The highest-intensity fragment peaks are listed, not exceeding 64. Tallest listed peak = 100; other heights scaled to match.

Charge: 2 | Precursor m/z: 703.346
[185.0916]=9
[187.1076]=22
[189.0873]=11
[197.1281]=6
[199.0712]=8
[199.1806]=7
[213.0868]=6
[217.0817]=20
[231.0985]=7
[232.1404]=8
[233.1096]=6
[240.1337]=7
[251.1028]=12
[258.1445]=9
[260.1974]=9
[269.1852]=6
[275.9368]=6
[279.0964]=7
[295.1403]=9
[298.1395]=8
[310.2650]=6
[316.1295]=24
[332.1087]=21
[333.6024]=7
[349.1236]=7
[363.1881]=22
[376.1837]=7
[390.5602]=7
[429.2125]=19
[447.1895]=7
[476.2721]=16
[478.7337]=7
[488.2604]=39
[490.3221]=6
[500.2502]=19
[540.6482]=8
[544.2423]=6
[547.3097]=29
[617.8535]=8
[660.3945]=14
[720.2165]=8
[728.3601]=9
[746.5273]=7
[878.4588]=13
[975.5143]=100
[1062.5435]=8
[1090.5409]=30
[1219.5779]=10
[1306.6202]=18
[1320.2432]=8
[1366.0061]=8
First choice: VSEDPW(+31.99)IALSEK
Estimated confidence: 90%
Calculated mass: 1404.6773 Da
Matched intensity: 70%
Bonds covered: 9 of 11
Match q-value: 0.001
From protein: 30S ribosomal protein S1 (rpsA, Q8KFN4)
Species: Chlorobaculum tepidum
Precursor neutral mass: 1404.677 Da
Order not fixed by the main ion series: S10-K12
Marked peaks: int DP-CO (185.0916) | b2 (187.1076) | int SE-CO (189.0873) | int SE-H2O (199.0712) | int DP (213.0868) | int SE (217.0817) | y2-H2O (258.1445) | b3-H2O (298.1395) | int PW(+31.99) (316.1295) | int SED (332.1087) | y3 (363.1881) | int PW(+31.99)I (429.2125) | y4 (476.2721) | y8^2 (488.2604) | int PW(+31.99)IA (500.2502) | int DPW(+31.99)I (544.2423) | y5 (547.3097) | y6 (660.3945) | y7 (878.4588) | y8 (975.5143) | y9 (1090.5409) | y10 (1219.5779) | y11 (1306.6202)

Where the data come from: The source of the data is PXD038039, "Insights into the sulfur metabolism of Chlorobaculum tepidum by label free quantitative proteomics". The analysed material came from Chlorobaculum tepidum TLS. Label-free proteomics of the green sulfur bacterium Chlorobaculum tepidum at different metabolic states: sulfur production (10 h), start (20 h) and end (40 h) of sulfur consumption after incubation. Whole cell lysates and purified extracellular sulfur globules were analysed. The sample: material: extracellular sulfur globules; time: 20 hours post incubation. Cleaved with trypsin. Fragmentation technique: HCD.